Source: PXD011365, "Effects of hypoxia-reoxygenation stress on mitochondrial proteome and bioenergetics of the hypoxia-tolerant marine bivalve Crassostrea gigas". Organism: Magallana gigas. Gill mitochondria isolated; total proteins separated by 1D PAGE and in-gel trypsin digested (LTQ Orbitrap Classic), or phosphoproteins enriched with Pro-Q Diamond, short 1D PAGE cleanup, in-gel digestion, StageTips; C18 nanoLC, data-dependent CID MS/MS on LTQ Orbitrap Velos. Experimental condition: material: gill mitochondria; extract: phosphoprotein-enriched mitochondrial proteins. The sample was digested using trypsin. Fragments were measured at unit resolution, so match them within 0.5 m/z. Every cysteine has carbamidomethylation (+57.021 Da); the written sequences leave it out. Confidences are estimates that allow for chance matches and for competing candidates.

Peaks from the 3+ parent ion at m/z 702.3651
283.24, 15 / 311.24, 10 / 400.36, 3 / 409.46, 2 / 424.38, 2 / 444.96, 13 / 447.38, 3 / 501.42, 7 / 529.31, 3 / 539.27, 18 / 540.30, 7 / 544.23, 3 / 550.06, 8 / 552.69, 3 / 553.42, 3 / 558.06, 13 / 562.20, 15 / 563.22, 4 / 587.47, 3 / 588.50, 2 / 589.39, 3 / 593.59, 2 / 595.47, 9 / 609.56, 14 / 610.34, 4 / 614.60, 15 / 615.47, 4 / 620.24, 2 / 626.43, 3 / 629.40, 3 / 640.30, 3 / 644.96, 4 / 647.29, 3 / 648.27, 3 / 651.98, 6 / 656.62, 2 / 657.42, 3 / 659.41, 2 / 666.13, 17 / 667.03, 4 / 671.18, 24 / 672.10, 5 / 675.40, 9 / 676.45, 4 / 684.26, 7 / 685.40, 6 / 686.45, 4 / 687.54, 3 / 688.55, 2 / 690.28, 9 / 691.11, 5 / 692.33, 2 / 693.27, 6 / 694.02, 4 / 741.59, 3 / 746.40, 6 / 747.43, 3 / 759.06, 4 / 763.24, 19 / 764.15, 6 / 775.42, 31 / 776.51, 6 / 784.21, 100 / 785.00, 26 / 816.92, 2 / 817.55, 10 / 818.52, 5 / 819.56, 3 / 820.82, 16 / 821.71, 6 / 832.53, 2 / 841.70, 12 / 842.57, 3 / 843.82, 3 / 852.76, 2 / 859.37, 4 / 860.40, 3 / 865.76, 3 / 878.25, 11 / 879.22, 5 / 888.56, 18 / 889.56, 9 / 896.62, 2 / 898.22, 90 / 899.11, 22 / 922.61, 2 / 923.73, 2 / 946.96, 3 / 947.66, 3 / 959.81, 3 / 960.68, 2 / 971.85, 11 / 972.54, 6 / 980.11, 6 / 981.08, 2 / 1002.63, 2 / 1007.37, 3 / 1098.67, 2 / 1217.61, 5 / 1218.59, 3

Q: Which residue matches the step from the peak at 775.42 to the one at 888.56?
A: A difference of 113.14 is observed; it matches leucine or isoleucine (L/I), residue mass 113.08.

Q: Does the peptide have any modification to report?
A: Nope.

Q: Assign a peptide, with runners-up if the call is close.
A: YFLDPHFSPLLADDTILK
Match confidence: fairly high

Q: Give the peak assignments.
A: 784.21 y14++, 898.22 y16++, 775.42 y7, 539.27 b4, 888.56 y8, 666.13 b11++, 283.24 a2, 609.56 b10++, 444.96 y8++, 841.70 y15++, 971.85 y17++, 311.24 b2, 889.56 y8 13C, 540.30 b4 13C, 776.51 y7 13C, 1217.61 b10, 589.39 y5, 1218.59 b10 13C, 1007.37 b8, 424.38 b3, 1098.67 y10

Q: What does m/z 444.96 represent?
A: mz=444.96; ion=y8++; description=the last 8 residues (LADDTILK), charge 2+

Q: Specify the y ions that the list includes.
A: y5, y7, y8, y10, y14, y15, y16 and y17.

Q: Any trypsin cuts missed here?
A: No.

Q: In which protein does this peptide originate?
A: Arylacetamide deacetylase (CGI_10002724, K1PE49), residues 391 to 408.